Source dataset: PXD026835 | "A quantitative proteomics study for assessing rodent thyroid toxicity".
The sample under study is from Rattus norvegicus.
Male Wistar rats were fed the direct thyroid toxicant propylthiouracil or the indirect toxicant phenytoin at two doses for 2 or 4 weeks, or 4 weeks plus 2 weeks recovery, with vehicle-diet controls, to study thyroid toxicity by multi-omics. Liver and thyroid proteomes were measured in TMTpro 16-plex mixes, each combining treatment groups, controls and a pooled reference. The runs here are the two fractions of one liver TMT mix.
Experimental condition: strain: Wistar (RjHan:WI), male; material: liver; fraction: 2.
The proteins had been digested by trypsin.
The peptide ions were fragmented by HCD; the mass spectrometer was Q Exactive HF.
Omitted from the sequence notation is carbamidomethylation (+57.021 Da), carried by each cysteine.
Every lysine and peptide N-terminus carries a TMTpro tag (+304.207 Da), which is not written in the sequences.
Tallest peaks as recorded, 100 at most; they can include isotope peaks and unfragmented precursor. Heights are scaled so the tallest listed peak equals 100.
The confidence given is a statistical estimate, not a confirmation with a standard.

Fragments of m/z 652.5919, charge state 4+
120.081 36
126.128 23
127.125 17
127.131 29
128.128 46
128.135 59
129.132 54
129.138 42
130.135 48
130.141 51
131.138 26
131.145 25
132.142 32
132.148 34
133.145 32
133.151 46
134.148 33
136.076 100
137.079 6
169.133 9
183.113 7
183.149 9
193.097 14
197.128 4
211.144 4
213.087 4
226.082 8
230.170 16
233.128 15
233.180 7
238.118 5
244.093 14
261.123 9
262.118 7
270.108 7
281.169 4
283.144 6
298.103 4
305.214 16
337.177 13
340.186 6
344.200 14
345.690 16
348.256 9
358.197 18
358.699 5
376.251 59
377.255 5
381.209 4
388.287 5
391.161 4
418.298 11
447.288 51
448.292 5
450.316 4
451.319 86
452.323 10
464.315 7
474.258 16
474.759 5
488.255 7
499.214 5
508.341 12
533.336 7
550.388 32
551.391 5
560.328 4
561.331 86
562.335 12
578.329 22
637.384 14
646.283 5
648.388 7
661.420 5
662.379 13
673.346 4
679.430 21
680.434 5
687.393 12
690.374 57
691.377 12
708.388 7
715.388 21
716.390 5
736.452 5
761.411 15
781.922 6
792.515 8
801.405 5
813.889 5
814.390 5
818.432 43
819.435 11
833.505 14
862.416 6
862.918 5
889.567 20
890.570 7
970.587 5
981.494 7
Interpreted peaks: y1 = 451.319 | y2 = 550.388 | y3 = 679.430 | y4 = 792.515 | y5 = 889.567 | b1 = 376.251 | b2 = 447.288 | b3 = 561.331 | b4 = 690.374 | b5 = 761.411 | b6 = 818.432 | b7 = 981.494 | y3-H2O = 661.420 | b4-NH3 = 673.346 | b6-NH3 = 801.405 | a1 = 348.256 | a3 = 533.336 | a4 = 662.379 | int. PI-CO = 183.149 | int. PI = 211.144 | int. NE-H2O = 226.082 | int. NE = 244.093 | int. FN = 262.118 | int. PIE = 340.186 | int. FNE = 391.161 | F immonium = 120.081 | Y immonium = 136.076 | intact tag = 305.214 | reporter = 126.128 | reporter = 127.125 | reporter = 127.131 | reporter = 128.128 | reporter = 128.135 | reporter = 129.132 | reporter = 129.138 | reporter = 130.135 | reporter = 130.141 | reporter = 131.138 | reporter = 131.145 | reporter = 132.142 | reporter = 132.148 | reporter = 133.145 | reporter = 133.151 | reporter = 134.148 | Y immonium isotope = 137.079 | b1 isotope = 377.255 | b2 isotope = 448.292 | y1 isotope = 452.323 | y2 isotope = 551.391 | b3 isotope = 562.335 | y3 isotope = 680.434 | b4 isotope = 691.377 | b6 isotope = 819.435 | y5 isotope = 890.570
ID: AANEAGYFNEEM[Oxidation]APIEVK (good, 90%)
Calculated monoisotopic mass: 2606.3183 Da | Precursor mass error: +7.7 ppm | Explained intensity: 78% | Backbone bonds with an ion: 12 of 17 | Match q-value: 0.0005 | Organism: Rattus norvegicus | Measured neutral mass: 2606.338 Da | Residues whose order the peaks leave open: F8-A13